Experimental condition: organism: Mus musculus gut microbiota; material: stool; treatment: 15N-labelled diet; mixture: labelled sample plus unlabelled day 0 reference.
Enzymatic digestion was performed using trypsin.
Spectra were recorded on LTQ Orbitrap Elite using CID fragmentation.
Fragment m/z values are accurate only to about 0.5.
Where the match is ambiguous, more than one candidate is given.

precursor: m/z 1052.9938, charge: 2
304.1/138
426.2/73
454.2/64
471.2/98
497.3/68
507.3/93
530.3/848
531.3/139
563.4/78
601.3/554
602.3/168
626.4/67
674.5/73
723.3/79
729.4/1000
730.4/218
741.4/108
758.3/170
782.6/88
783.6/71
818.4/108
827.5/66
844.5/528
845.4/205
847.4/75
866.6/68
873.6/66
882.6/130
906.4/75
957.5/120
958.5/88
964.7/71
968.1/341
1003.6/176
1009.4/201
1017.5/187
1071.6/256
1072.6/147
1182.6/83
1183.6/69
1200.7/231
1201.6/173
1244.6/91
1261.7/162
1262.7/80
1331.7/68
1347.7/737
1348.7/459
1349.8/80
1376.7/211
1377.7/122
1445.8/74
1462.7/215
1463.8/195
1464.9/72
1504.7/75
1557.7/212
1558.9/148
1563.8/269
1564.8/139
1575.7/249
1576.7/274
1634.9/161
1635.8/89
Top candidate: VAGNEATDFENIDKAPEER (near certain, 99%)
Molecular formula: C88H137N25O35; Calculated mass: 2103.9709 Da; Mass error: +1.0 ppm; Share of listed intensity explained: 89%; Observed mass: 2103.973 Da
Ion assignments: 304.1 = y2 | 530.3 = y4 | 601.3 = y5 | 729.4 = y6 | 844.5 = y7 | 957.5 = y8 | 1071.6 = y9 | 1200.7 = y10 | 1347.7 = y11 | 674.5 = y11 2+ | 1462.7 = y12 | 1563.8 = y13 | 782.6 = y13 2+ | 1634.9 = y14 | 882.6 = y15 2+ | 968.1 = y17 2+ | 1003.6 = y18 2+ | 471.2 = b5 | 758.3 = b8 | 1261.7 = b12 | 1376.7 = b13 | 1504.7 = b14 | 1575.7 = b15 | 827.5 = y7-NH3 | 1182.6 = y10-H2O | 1445.8 = y12-NH3 | 873.6 = y15-H2O 2+ | 454.2 = b5-NH3 | 626.4 = b7-NH3 | 741.4 = b8-NH3 | 1017.5 = b10-NH3 | 1244.6 = b12-NH3 | 1557.7 = b15-H2O | 531.3 = y4 iso1 | 602.3 = y5 iso1 | 730.4 = y6 iso1 | 845.4 = y7 iso1 | 958.5 = y8 iso1 | 1072.6 = y9 iso1 | 1201.6 = y10 iso1 | 1262.7 = b12 iso1 | 1348.7 = y11 iso1 | 1377.7 = b13 iso1 | 1463.8 = y12 iso1 | 1558.9 = b15-H2O iso1 | 1564.8 = y13 iso1 | 1576.7 = b15 iso1 | 1635.8 = y14 iso1